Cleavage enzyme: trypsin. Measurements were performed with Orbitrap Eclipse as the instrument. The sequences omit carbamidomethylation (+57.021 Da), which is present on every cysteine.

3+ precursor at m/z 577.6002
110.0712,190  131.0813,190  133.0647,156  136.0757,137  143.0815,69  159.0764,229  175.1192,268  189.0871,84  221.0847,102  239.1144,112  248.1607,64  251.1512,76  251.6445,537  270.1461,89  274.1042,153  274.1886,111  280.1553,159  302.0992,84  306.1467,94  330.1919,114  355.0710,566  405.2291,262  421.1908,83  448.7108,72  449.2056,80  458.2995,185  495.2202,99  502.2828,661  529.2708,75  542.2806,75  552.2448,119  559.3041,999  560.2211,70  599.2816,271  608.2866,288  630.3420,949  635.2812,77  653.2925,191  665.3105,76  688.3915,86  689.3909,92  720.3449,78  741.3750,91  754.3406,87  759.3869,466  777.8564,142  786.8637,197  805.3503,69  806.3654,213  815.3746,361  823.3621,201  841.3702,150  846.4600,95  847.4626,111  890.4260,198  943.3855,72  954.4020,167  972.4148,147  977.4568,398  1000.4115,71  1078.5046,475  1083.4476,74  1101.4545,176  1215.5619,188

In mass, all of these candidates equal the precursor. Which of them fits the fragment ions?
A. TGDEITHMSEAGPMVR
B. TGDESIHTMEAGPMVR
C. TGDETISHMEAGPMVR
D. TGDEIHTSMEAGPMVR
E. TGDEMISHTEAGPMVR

Option D: TGDEIHTSMEAGPMVR.

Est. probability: 0.99
Fragment annotation: 175.12: y1, 274.19: y2, 405.23: y3, 502.28: y4, 251.64: y4^2, 559.30: y5, 280.16: y5^2, 630.34: y6, 759.39: y7, 890.43: y8, 977.46: y9, 1078.50: y10, 1215.56: y11, 608.29: y11^2, 786.86: y14^2, 815.37: y15^2, 159.08: b2, 274.10: b3, 653.29: b6, 754.34: b7, 841.37: b8, 421.19: b8^2, 972.41: b9, 1101.45: b10, 542.28: y5-NH3, 741.38: y7-H2O, 599.28: y11-H2O^2, 720.34: y13-H2O^2, 777.86: y14-H2O^2, 806.37: y15-H2O^2, 635.28: b6-H2O, 823.36: b8-H2O, 954.40: b9-H2O, 1083.45: b10-H2O, 131.08: a2, 189.09: TS internal, 239.11: HT internal, 251.15: IH internal, 302.10: GDE internal, 495.22: DEIH internal, 110.07: immonium H